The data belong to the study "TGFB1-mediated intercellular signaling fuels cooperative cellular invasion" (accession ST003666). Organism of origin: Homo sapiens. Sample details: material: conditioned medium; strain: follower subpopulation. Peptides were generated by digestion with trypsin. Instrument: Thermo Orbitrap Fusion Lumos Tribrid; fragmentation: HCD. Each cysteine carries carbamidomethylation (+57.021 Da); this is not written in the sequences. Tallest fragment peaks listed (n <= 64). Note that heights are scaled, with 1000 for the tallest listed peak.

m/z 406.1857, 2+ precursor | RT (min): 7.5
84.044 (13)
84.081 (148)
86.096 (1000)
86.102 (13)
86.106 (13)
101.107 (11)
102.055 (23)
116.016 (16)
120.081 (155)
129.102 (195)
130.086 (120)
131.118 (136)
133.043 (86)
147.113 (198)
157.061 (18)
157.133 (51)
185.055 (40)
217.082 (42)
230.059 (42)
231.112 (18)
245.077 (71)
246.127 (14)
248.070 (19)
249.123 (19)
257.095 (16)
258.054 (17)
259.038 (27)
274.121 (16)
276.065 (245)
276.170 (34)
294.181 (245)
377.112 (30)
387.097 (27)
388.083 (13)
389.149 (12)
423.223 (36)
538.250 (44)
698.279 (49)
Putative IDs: unidentified
Observed mass: 810.357 Da